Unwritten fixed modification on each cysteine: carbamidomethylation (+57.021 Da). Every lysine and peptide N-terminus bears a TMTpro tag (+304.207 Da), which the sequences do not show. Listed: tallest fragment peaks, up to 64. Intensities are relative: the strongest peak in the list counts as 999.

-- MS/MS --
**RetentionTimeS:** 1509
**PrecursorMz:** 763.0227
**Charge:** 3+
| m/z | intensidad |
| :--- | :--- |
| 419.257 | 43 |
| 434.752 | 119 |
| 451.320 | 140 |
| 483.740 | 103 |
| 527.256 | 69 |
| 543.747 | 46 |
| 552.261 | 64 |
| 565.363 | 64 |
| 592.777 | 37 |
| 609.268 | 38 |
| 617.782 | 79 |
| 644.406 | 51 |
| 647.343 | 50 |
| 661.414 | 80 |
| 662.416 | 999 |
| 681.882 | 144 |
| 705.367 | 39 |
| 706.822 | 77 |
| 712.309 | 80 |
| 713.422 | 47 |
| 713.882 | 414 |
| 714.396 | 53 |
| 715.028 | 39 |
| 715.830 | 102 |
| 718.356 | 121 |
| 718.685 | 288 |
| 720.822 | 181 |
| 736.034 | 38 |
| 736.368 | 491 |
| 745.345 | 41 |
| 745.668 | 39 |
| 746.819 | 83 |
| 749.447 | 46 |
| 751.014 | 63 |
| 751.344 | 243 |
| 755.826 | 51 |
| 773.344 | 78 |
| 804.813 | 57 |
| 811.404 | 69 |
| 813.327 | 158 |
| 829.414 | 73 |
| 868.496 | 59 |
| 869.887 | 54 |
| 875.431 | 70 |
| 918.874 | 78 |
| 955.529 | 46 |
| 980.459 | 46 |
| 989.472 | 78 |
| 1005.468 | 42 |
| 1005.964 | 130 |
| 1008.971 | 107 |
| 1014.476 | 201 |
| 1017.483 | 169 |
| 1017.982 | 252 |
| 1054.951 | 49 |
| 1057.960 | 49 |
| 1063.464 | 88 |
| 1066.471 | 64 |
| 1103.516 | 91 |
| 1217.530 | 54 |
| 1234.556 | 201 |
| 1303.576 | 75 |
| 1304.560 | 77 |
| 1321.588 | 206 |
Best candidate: NNNNNNNMSHS[Phospho]PNK, firm
PTMs: phosphorylation on S11
Chemical formula: C76[13C]14H146N27[15N]4O34PS
Theoretical neutral mass: 2286.0458 Da
Share of listed intensity explained: 46%
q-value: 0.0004
Precursor neutral mass: 2286.046 Da
Marked peaks: 419.26 is b(1) | 434.75 is y(5)-H3PO4^2+ | 451.32 is y(1) | 483.74 is y(5)^2+ | 527.26 is y(6)^2+ | 565.36 is y(2) | 592.78 is y(7)^2+ | 644.41 is y(3)-H2O | 647.34 is b(3) | 662.42 is y(3) | 706.82 is y(9)^2+ | 720.82 is b(10)-H2O^2+ | 804.81 is b(11)-NH3^2+ | 811.40 is y(4)-H2O | 813.33 is b(11)^2+ | 829.41 is y(4) | 868.50 is y(5)-H3PO4 | 869.89 is b(13)-H3PO4^2+ | 875.43 is b(5) | 918.87 is b(13)^2+ | 955.53 is y(6)-H3PO4 | 989.47 is b(6) | 1103.52 is b(7) | 1217.53 is b(8)-NH3 | 1234.56 is b(8) | 1303.58 is b(9)-H2O | 1304.56 is b(9)-NH3 | 1321.59 is b(9)

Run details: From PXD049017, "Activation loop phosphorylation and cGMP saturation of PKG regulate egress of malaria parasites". The specimen is from Plasmodium falciparum 3D7. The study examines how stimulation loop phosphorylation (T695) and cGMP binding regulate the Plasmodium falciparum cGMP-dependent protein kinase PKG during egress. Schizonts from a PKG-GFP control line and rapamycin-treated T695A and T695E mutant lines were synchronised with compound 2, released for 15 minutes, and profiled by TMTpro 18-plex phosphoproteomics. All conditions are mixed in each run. Recorded for this sample: strain: 3D7; material: schizonts; treatment: compound 2 for 2 h then washout for 15 min; extract: phosphopeptides (SMOAC TiO2 and Fe-NTA), high pH reversed-phase fraction; tmt mix: PKG-GFP control, pkg T695A and pkg T695E lines (rapamycin treated), 3 biological x 2 technical replicates; fraction: 4. Proteolysis: trypsin. Fragmentation by CID; spectra measured on Orbitrap Eclipse.